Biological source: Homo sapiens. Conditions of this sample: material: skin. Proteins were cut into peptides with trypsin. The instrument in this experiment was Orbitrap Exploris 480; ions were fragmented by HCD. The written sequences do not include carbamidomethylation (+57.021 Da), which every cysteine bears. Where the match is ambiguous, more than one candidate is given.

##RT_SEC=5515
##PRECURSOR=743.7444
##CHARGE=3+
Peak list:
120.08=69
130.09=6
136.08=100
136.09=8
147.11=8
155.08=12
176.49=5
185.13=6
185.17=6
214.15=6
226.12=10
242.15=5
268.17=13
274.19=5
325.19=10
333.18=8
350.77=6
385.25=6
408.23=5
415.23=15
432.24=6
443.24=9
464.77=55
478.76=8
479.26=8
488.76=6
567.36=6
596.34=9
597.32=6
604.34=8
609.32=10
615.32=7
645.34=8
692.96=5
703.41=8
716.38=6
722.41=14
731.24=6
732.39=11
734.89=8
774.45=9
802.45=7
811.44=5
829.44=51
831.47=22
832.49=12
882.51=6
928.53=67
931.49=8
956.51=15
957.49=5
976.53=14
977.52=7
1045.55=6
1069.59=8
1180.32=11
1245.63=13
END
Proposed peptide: LAPDPSLVIYAIFPSGGVVADK, probability 90%
Molecular formula: C105H165N23O30; Monoisotopic mass: 2228.2093 Da; Precursor error: +0.9 ppm; Matched intensity: 41%; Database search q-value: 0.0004; Species: Homo sapiens; Measured neutral mass: 2228.211 Da; Order not shown by the fragments: L1-A2, P3-Y10, A11-I12, S15-V18, A20-D21
Fragment matches:
| m/z | ion |
|---|---|
| 120.08 | imm(F) |
| 130.09 | y(1)-NH3 |
| 136.08 | imm(Y) |
| 147.11 | y(1) |
| 185.13 | b(2) |
| 333.18 | y(3) |
| 415.23 | y(9)++ |
| 432.24 | y(4) |
| 488.76 | y(10)++ |
| 609.32 | internal-PDPSLV |
| 732.39 | y(8) |
| 811.44 | y(9)-H2O |
| 829.44 | y(9) |
| 976.53 | y(10) |
| 1069.59 | b(10) |